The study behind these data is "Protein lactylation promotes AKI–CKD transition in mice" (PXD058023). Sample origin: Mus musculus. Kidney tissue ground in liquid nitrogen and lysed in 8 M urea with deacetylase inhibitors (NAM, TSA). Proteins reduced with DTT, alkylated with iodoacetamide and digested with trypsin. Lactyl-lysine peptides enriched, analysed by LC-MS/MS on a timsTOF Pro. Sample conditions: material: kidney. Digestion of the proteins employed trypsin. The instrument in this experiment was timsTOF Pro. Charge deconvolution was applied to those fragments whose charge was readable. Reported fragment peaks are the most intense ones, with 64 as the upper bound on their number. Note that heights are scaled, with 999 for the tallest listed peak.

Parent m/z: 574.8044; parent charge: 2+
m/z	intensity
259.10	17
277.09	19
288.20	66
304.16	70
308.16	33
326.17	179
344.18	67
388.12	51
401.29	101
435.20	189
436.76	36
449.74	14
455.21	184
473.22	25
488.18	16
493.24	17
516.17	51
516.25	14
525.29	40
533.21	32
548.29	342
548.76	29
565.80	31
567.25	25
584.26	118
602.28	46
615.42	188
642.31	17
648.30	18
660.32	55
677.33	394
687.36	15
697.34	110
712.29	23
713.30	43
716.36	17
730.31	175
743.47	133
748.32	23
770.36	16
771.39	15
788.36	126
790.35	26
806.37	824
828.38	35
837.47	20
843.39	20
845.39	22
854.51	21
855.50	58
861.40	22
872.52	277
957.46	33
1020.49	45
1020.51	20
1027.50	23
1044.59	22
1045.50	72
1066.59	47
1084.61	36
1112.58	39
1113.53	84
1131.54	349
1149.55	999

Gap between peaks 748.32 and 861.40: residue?
The match is leucine or isoleucine (L/I): gap 113.08, residue mass 113.08.

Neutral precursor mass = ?
1147.594 Da, the result of (m/z minus 1.00728) times 2.

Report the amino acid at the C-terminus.
R = arginine.

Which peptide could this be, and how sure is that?
EM[+15.9949]EQK[+86.0368]LIR, probability 0.90

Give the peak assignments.
288.20 (y2) | 401.29 (y3) | 615.42 (y4) | 743.47 (y5) | 872.52 (y6) | 436.76 (y6++) | 277.09 (b2) | 748.32 (b5) | 861.40 (b6) | 854.51 (y6-H2O) | 388.12 (b3-H2O) | 516.17 (b4-H2O) | 730.31 (b5-H2O) | 843.39 (b6-H2O) | 957.46 (b7-NH3) | 565.80 (parent-H2O++)

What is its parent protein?
Cytoplasmic dynein 1 light intermediate chain 1 (Dync1li1, Q8R1Q8), residues 185 to 192.